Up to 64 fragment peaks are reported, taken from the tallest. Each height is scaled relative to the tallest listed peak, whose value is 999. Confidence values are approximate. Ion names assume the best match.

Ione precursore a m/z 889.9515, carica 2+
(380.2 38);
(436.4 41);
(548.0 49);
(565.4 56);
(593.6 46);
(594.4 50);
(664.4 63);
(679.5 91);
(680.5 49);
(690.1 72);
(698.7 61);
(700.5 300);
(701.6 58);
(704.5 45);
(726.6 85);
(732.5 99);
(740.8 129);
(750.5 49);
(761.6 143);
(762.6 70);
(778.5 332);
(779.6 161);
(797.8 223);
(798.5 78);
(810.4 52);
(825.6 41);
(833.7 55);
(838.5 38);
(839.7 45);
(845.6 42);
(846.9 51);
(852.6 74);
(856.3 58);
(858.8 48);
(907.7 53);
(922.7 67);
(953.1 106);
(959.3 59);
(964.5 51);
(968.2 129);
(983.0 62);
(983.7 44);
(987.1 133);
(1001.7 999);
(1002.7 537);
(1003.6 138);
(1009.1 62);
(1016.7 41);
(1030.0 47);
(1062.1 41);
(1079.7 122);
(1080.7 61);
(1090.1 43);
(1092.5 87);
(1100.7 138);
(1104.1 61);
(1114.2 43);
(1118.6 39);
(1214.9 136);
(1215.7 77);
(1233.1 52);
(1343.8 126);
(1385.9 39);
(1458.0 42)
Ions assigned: y10 1001.7; y10 13C 1002.7; b7 778.5; y7 700.5; y15^2 797.8; b7 13C 779.6; b7-NH3 761.6; y11 1100.7; y12 1214.9; y13 1343.8; b10 1079.7; b6 679.5; y12 13C 1215.7; b7-NH3 13C 762.6; b10 13C 1080.7; y7 13C 701.6; b5 565.4; a7 750.5; b6 13C 680.5; y10-H2O 983.7; b4 436.4; b14-H2O 1385.9
Call: NAHLENVPGFPAGVNSR
Conf.: strong
PTMs: none
Formula: C77H119N25O24
Precursor mass error: +1.4 ppm
Matched intensity: 59%
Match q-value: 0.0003
Observed mass: 1777.888 Da

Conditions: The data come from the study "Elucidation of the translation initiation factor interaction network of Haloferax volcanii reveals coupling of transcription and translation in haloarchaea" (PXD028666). Taxonomy: Haloferax volcanii. Sample conditions: material: cytoplasmic extract, nickel affinity eluate; extract: His6-tag co-affinity isolation, tryptic digest. Proteins were proteolysed with trypsin. Instrument: LTQ Orbitrap Velos (fragmentation by CID). MS2 resolution: low (0.5 m/z tolerance).